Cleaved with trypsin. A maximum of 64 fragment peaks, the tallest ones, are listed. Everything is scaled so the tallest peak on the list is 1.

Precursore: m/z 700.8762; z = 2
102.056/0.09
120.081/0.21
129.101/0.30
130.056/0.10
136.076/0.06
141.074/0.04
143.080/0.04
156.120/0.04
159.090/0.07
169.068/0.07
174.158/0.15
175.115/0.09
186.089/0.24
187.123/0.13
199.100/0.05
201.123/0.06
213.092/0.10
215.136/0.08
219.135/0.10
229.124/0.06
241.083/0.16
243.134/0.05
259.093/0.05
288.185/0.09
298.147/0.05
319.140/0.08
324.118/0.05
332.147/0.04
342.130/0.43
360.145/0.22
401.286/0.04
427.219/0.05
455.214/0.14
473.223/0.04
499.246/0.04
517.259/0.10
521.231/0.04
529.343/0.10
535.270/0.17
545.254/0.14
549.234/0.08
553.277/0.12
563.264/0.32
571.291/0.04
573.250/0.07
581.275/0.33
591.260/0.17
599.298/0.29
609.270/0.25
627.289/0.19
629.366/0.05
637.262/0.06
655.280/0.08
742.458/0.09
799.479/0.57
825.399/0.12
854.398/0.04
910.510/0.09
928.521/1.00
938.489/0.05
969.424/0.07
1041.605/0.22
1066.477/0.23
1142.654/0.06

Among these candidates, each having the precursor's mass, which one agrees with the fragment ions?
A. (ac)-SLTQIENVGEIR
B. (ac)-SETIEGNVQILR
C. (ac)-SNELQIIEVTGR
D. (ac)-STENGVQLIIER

Final answer: B, (ac)-SETIEGNVQILR. b and y ion matches: 1 for A, 9 for B, 0 for C and 2 for D.

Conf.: probable
Peak identities: a(1) = 102.056; b(2)-H2O = 241.083; b(2) = 259.093; a(3) = 332.147; b(3)-H2O = 342.130; y(3) = 401.286; b(4)-H2O = 455.214; b(4) = 473.223; y(4) = 529.343; y(6) = 742.458; y(7) = 799.479; y(8)-H2O = 910.510; y(8) = 928.521; y(9) = 1041.605; y(10) = 1142.654